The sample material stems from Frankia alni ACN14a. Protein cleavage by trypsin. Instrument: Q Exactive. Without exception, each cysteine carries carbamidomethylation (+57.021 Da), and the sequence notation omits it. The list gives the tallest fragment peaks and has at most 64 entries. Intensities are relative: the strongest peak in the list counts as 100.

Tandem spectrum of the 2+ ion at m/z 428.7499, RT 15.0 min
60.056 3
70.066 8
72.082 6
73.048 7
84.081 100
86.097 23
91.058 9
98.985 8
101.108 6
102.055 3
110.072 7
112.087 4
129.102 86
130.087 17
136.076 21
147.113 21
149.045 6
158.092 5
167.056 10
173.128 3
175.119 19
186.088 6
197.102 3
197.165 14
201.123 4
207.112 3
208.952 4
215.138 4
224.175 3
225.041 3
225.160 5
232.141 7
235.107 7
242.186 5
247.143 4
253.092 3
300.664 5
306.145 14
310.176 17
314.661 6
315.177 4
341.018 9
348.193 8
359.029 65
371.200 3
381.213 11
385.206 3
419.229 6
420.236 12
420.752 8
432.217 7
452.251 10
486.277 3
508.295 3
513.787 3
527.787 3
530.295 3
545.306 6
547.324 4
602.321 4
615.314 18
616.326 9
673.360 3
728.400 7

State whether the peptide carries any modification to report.
None.

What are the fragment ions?
84.081 (immonium K-NH3), 129.102 (y1-H2O), 86.097 (immonium L/I), 147.113 (y1), 136.076 (immonium Y), 615.314 (y5), 310.176 (y2), 130.087 (y1-NH3), 306.145 (internal YAA), 420.236 (parent-NH3^2), 381.213 (y3), 452.251 (y4), 348.193 (internal LYA), 728.400 (y6), 101.108 (a1), 419.229 (internal LYAA), 242.186 (b2), 225.160 (b2-NH3), 547.324 (b5), 224.175 (b2-H2O), 530.295 (b5-NH3)

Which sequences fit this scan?
- KLYAAYK (99%)